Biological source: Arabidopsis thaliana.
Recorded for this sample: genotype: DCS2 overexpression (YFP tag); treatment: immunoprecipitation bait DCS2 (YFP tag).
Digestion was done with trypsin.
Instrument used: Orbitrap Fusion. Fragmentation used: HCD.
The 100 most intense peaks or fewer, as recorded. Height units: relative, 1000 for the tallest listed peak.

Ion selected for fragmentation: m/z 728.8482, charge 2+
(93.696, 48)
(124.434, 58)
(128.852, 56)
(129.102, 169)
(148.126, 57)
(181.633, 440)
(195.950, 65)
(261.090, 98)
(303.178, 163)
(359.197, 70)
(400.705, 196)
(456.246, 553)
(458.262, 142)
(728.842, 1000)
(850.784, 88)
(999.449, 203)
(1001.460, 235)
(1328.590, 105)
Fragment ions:
- 359.197: y3
- 456.246: y4
- 999.449: y10
- 1328.590: y13
- 458.262: b4
- 1001.460: b10
- 129.102: y1-18
Interpretation: KTLDGGEDGQPPDK
Estimated probability: 90%
Also possible: none close
PTMs: none
Elemental formula: C60H97N17O25
Calculated mass: 1455.6842 Da
Precursor mass error: -1.6 ppm
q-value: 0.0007
Stretches of unproven order: T2-D4, G5-Q10, P12-K14